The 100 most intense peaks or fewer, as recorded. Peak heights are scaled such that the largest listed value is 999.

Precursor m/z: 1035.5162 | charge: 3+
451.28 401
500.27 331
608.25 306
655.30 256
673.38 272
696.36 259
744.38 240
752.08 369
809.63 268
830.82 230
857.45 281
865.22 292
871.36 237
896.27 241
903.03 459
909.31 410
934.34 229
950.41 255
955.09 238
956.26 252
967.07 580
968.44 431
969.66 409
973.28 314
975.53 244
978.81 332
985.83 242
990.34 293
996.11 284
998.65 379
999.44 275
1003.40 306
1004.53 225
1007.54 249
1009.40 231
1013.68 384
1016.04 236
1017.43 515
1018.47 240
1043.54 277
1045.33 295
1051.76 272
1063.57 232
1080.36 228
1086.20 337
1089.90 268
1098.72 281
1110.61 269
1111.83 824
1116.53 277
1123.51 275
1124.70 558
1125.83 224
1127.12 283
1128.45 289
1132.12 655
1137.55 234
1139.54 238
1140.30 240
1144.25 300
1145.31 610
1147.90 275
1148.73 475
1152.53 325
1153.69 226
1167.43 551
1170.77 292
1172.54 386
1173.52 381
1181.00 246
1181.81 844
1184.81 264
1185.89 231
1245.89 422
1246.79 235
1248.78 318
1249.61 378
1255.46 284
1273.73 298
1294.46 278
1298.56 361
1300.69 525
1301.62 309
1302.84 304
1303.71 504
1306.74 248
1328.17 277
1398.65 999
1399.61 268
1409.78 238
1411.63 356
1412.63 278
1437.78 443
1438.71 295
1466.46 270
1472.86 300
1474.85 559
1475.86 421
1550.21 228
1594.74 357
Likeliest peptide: [TMTpro]-MGDSTLEEMIQQHQEWLEDLVIR
Estimated probability: 0.99
Alternative assignments: none close
Modifications: a TMTpro tag on the N-terminus; Molecular formula: C128[13C]7H215N33[15N]2O44S2; Theoretical neutral mass: 3103.5279 Da; Mass error: -0.4 ppm; Intensity explained: 25%; Source protein: TATA-binding protein-associated factor 172 (BTAF1, O14981); Position in protein: 323-345; Protein's organism: Homo sapiens; Measured neutral mass: 3103.527 Da
Peak annotations: y4 = 500.27, b3 = 608.25, y6 = 744.38, y7 = 857.45, b13++ = 903.03, b6 = 909.31, b14++ = 967.07, y8 = 1043.54, y17++ = 1098.72, b16++ = 1124.70, b8 = 1167.43, y9 = 1172.54, b17++ = 1181.00, b18++ = 1245.89, y20++ = 1249.61, b9 = 1298.56, y10 = 1300.69, y10 M+1 = 1301.62, y21++ = 1306.74, b10 = 1411.63, b10 M+1 = 1412.63, y11 = 1437.78, y11 M+1 = 1438.71

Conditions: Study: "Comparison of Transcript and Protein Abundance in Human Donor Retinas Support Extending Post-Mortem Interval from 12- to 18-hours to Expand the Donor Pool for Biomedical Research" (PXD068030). Species: Homo sapiens. Experimental condition: material: retina (macular punch inferior to fovea); mixed in multiplex: post-mortem interval 12 h and 18 h, 7 donors; fraction: high pH fraction 30% acetonitrile. Cleavage enzyme: trypsin. Acquisition: CID on Orbitrap Eclipse. MS2 resolution: low (0.5 m/z tolerance).